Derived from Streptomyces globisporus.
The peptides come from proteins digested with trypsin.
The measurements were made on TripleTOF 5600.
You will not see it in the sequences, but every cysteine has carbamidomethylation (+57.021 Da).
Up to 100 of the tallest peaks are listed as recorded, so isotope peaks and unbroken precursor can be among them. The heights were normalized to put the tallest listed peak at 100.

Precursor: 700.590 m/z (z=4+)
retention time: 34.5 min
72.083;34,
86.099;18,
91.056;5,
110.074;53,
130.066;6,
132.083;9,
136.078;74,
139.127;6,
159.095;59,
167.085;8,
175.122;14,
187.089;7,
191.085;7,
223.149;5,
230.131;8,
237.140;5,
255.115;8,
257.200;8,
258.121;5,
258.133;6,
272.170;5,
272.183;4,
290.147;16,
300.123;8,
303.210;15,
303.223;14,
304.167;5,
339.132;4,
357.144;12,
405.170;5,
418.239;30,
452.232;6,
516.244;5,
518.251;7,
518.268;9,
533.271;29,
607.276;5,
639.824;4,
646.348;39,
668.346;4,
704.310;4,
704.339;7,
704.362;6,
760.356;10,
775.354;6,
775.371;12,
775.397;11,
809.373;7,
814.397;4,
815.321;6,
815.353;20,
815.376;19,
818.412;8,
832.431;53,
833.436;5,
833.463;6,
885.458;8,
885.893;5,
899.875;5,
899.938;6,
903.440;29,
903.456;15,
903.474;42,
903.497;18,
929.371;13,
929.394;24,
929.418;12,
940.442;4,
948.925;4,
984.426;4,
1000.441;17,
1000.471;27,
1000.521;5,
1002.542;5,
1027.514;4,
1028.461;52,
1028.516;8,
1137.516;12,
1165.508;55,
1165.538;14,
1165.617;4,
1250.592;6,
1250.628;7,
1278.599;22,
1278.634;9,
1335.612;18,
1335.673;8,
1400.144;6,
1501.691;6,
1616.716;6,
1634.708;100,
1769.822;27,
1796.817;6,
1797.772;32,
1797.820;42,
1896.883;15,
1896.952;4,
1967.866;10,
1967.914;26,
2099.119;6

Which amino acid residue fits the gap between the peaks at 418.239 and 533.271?
A gap of 115.032 fits aspartate (D), residue mass 115.027.

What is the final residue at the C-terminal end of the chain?
Lysine, symbol K.

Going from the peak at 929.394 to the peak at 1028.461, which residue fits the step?
Difference 99.067, in line with valine (V) (residue mass 99.068).

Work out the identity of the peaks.
72.083 is V immonium, 86.099 is L/I immonium, 110.074 is H immonium, 136.078 is Y immonium, 258.121 is internal AW, 258.133 is y4-H2O++, 303.210 is y2, 418.239 is y3, 452.232 is y7++, 516.244 is y4-NH3, 533.271 is y4, 646.348 is y5, 760.356 is b14++, 809.373 is b15-NH3++, 815.353 is b7, 832.431 is y6, 833.436 is y6 13C, 885.458 is y7-H2O, 903.474 is y7, 929.394 is b8, 940.442 is b17-NH3++, 948.925 is b17++, 1000.471 is a9, 1002.542 is y8, 1028.461 is b9, 1165.538 is b10, 1165.617 is y9, 1278.599 is b11, 1335.612 is b12, 1501.691 is b14-H2O, 1616.716 is b15-H2O, 1634.708 is b15, 1797.820 is b16, 1896.883 is b17, 1967.914 is b18

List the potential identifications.
1. DRELGEDNVHIGPSDYVAWLDDRK (confidence 0.99)

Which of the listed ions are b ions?
b7, b8, b9, b10, b11, b12, b14, b15, b16, b17 and b18.

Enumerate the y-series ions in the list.
y2, y3, y4, y5, y6, y7, y8 and y9.